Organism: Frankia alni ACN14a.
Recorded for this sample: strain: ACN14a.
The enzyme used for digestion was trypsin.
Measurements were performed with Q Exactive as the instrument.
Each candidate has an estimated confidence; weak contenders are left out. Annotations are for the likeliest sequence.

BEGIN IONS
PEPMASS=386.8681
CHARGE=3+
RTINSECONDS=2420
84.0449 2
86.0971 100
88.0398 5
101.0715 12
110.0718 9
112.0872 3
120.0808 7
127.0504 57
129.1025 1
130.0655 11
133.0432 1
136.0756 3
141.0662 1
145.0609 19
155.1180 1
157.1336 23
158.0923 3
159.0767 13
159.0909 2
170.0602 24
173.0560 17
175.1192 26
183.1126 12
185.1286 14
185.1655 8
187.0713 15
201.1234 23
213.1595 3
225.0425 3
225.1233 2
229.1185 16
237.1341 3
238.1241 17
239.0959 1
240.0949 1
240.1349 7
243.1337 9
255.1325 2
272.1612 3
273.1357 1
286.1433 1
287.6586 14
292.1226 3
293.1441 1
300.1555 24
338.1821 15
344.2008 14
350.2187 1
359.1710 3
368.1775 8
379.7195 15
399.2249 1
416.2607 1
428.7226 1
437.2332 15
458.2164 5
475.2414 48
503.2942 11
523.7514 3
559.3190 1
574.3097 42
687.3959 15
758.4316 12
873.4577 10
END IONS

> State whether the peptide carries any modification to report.
No.

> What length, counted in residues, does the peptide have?
It has 10 residues.

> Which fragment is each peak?
175.1192: y1 +R | 338.1821: y2 +Y | 475.2414: y3 +H | 238.1241: y3++ | 574.3097: y4 +V | 287.6586: y4++ | 687.3959: y5 +L | 344.2008: y5++ | 758.4316: y6 +A | 379.7195: y6++ | 873.4577: y7 +D | 437.2332: y7++ | 173.0560: b2 +GD | 286.1433: b3 +L | 158.0923: y1-NH3 | 458.2164: y3-NH3 | 428.7226: y7-NH3++ | 145.0609: a2 | 157.1336: internal AL-CO | 159.0767: internal DA-CO | 185.1286: internal AL | 185.1655: internal LV-CO | 187.0713: internal DA | 201.1234: internal DL-CO | 213.1595: internal LV | 229.1185: internal DL | 237.1341: internal VH | 300.1555: internal LDA | 350.2187: internal LVH | 399.2249: internal DALV | 86.0971: imm. L/I | 88.0398: imm. D | 110.0718: imm. H | 112.0872: imm. R-NH3 | 136.0756: imm. Y

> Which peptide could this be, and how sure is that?
GDLDALVHYR, secure

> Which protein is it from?
Dioxygenase (FRAAL0161, Q0RUA3), residues 194 to 203.

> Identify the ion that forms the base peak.
You are looking at imm. L/I at m/z 86.0971, which corresponds to the immonium ion of leucine or isoleucine.